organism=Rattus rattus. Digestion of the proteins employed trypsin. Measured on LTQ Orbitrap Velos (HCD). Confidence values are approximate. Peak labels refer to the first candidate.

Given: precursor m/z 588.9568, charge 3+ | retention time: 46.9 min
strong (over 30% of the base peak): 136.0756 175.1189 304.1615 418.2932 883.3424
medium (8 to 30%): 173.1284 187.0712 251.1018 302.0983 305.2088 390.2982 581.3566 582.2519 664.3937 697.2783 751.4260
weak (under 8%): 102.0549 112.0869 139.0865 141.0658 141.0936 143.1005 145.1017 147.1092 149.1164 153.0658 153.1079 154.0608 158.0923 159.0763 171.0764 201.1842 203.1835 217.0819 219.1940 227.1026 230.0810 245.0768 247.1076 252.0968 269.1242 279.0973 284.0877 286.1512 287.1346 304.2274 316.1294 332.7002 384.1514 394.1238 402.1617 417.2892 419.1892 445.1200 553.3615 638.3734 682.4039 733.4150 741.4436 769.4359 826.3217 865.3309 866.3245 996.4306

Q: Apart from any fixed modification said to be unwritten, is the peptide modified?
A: Yes, record an iTRAQ 8-plex tag on the N-terminus.

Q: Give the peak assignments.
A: immonium E (102.0549) | immonium R-NH3 (112.0869) | immonium Y (136.0756) | y1-NH3 (158.0923) | internal-GE-CO (159.0763) | y1 (175.1189) | internal-GE (187.0712) | internal-ED-CO (217.0819) | internal-ED (245.0768) | internal-DY-CO (251.1018) | internal-DY (279.0973) | internal-GED-H2O (284.0877) | y2-H2O (286.1512) | y2-NH3 (287.1346) | internal-GED (302.0983) | y2 (304.1615) | whole tag (305.2088) | a1 (390.2982) | internal-DYD (394.1238) | y3-NH3 (402.1617) | b1 (418.2932) | y3 (419.1892) | a2 (553.3615) | b2 (581.3566) | y4 (582.2519) | b3-H2O (664.3937) | b3 (682.4039) | y5 (697.2783) | a4 (741.4436) | b4-H2O (751.4260) | b4 (769.4359) | y6 (826.3217) | y7-H2O (865.3309) | y7-NH3 (866.3245) | y7 (883.3424) | y8 (996.4306)

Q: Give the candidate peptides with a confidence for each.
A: [+304.2054]-IYTSIGEDYDER
Confidence: very strong

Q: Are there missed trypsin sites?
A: None present.

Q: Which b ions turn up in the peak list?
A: b1, b2, b3 and b4.